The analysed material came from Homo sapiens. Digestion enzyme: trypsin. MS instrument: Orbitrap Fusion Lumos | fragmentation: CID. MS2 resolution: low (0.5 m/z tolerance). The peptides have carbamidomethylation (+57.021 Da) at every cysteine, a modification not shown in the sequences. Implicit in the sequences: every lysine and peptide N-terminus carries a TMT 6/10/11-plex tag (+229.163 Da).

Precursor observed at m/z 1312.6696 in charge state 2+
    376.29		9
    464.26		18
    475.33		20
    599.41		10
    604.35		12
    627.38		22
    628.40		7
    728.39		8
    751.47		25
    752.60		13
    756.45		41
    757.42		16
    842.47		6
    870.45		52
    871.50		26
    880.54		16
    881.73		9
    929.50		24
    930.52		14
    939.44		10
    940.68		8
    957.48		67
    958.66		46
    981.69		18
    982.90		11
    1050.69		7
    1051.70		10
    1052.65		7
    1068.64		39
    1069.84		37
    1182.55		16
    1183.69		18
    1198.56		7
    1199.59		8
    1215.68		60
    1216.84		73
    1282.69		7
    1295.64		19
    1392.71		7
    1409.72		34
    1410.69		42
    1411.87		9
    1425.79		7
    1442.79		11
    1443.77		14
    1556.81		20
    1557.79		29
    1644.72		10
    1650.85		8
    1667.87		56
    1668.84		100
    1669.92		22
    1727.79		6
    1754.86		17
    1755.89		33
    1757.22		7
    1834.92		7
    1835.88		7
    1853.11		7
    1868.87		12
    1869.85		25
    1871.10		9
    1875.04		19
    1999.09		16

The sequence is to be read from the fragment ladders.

Neutral precursor mass: 2623.325 Da, from m/z 1312.6696 at charge 2+.

y ions, from the C-terminus, starting at water plus a proton (19.018):
y1 376.29: +357.27 = K(+229.16)
y2 475.33: +99.04 = V
y3 604.35: +129.02 = E
y4 751.47: +147.12 = F
y5 880.54: +129.07 = E
y6 981.69: +101.15 = T
y7 1068.64: +86.95 = S
y8 1215.68: +147.04 = F
y10 1442.79: +227.11 = a gap that fits A + R, or L/I + N, or Q + V (order open)
y12 1667.87: +225.08 = a gap that fits P + Q (order open)
y13 1754.86: +86.99 = S
y14 1868.87: +114.01 = N
Interval from the last y ion to the full peptide (MH+): 755.46 = a stretch that the mass alone does not identify

b series, read from the N-terminus, starting from a proton (1.007):
b2 464.26: +463.25 = a gap that fits A + Y, or F + S, or H + P, or M(+15.99) + S, after taking off the terminal +229.16 (order open)
b3 627.38: +163.12 = Y
b4 756.45: +129.07 = E
b5 870.45: +114.00 = N
b6 957.48: +87.03 = S
b8 1182.55: +225.07 = a gap that fits P + Q (order open)
b10 1409.72: +227.17 = a gap that fits A + R, or L/I + N, or Q + V (order open)
b11 1556.81: +147.09 = F

Partial sequence: <gap 463.25>YENS<gap 225.07><gap 227.17>FSTEFEVK.

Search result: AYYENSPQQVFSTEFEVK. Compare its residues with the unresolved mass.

The gap of 463.25 is [+229.1629]-AY, calculated 463.263.
The gap of 225.07 is PQ, calculated 225.111.
The gap of 227.17 is QV, calculated 227.127.
Its calculated mass is 2623.321 Da, and the precursor gives 2623.325.

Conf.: high, 99%
Explained peaks: 376.29: y1, 475.33: y2, 604.35: y3, 751.47: y4, 880.54: y5, 981.69: y6, 1068.64: y7, 1215.68: y8, 1442.79: y10, 1667.87: y12, 1754.86: y13, 1868.87: y14, 464.26: b2, 627.38: b3, 756.45: b4, 870.45: b5, 957.48: b6, 1182.55: b8, 1409.72: b10, 1556.81: b11, 1050.69: y7-H2O, 1198.56: y8-NH3, 1425.79: y10-NH3, 1650.85: y12-NH3, 939.44: b6-H2O, 1392.71: b10-NH3, 1727.79: b13-NH3, 599.41: a3, 728.39: a4, 842.47: a5, 929.50: a6, 1282.69: a9, 628.40: b3 isotope, 752.60: y4 isotope, 757.42: b4 isotope, 871.50: b5 isotope, 881.73: y5 isotope, 958.66: b6 isotope